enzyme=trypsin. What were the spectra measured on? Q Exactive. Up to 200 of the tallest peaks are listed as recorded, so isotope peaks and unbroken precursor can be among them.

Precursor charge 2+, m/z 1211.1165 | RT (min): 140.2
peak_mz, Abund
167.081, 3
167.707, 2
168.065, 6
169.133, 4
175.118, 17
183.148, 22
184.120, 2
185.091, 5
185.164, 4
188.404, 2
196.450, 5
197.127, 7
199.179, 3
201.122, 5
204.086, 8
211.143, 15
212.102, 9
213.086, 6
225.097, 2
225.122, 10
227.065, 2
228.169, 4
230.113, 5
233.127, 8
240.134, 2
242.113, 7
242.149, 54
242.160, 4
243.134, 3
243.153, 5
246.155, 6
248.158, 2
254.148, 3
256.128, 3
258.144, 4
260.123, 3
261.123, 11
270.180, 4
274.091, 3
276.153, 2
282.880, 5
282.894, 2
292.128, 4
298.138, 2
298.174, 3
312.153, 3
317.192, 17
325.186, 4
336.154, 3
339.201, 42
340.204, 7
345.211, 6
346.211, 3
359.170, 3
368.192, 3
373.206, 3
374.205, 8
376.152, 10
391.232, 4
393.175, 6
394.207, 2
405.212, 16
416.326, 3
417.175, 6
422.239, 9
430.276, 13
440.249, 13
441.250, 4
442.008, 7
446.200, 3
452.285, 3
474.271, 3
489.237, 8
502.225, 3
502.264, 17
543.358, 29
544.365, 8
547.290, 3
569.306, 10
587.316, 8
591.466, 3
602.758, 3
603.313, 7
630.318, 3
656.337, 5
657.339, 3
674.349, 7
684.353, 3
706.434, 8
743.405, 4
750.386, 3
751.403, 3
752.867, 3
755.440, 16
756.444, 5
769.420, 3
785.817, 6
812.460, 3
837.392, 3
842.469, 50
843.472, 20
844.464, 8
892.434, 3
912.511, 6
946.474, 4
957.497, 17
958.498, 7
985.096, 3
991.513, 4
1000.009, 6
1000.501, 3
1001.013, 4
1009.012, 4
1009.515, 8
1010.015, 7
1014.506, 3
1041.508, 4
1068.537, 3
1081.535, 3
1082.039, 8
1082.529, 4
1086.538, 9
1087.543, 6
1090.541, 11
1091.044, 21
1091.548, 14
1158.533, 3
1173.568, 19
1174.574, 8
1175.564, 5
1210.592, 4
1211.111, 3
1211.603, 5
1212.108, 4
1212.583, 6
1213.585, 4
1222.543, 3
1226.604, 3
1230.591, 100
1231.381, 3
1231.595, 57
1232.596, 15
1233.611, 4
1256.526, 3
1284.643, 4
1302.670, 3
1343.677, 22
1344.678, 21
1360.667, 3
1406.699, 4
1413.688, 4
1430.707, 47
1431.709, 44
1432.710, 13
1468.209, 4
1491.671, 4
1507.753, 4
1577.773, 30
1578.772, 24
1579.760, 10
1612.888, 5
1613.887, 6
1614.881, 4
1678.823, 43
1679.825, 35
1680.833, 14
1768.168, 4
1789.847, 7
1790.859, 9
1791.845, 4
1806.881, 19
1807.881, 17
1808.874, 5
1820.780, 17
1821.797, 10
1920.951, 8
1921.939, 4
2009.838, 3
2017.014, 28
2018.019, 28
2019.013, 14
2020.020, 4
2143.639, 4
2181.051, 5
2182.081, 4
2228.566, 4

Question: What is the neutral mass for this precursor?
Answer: First m/z − 1.00728, then × 2: 2420.218 Da.

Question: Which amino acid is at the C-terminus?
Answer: Arginine, symbol R.

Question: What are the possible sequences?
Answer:
* LQYPIQTFSIGSEDSPDIIAAR, 99%

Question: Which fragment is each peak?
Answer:
  175.118 y1
  246.155 y2
  317.192 y3
  430.276 y4
  543.358 y5
  755.440 y7
  842.469 y8
  957.497 y9
  1086.538 y10
  1173.568 y11
  1230.591 y12
  1343.677 y13
  1430.707 y14
  1577.773 y15
  1678.823 y16
  1806.881 y17
  2017.014 y19
  1009.012 y19++
  1090.541 y20++
  242.149 b2
  405.212 b3
  502.264 b4
  743.405 b6
  991.513 b8
  1068.537 y10-H2O
  1413.688 y14-NH3
  1789.847 y17-NH3
  1000.009 y19-H2O++
  1081.535 y20-H2O++
  1082.039 y20-NH3++
  225.122 b2-NH3
  474.271 a4
  1211.111 p++
  167.081 internal SP-H2O
  183.148 internal PI-CO
  185.091 internal SP
  201.122 internal SI
  211.143 internal PI
  212.102 internal QT-H2O
  213.086 internal PD
  230.113 internal QT
  233.127 internal YP-CO
  240.134 internal SIG-H2O
  258.144 internal SIG
  261.123 internal YP
  292.128 internal QY
  336.154 internal TFS
  339.201 internal PIQ
  374.205 internal YPI
  440.249 internal PIQT
  587.316 internal PIQTF
  674.349 internal PIQTFS
  243.153 b2 13C
  340.204 internal PIQ 13C
  441.250 internal PIQT 13C
  544.365 y5 13C
  756.444 y7 13C
  843.472 y8 13C
  958.498 y9 13C
  1009.515 y19++ 13C
  1010.015 y19++ 13C2
  1087.543 y10 13C
  1091.044 y20++ 13C
  1091.548 y20++ 13C2
  1174.574 y11 13C
  1211.603 p++ 13C
  1212.108 p++ 13C2
  1231.595 y12 13C
  1232.596 y12 13C2
  1344.678 y13 13C
  1431.709 y14 13C
  1432.710 y14 13C2
  1578.772 y15 13C
  1679.825 y16 13C
  1680.833 y16 13C2
  1790.859 y17-NH3 13C
  1807.881 y17 13C
  1808.874 y17 13C2
  2018.019 y19 13C
  2019.013 y19 13C2
  2020.020 y19 13C3

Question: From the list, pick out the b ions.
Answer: b2, b3, b4, b6 and b8.

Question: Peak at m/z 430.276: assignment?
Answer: The peak at m/z 430.276 belongs to y4, i.e. the last 4 residues (IAAR), charge 1+.

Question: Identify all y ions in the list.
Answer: y1, y2, y3, y4, y5, y7, y8, y9, y10, y11, y12, y13, y14, y15, y16, y17, y19 and y20.

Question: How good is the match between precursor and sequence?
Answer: Error -1.6 ppm vs. calculated m/z 1211.1185.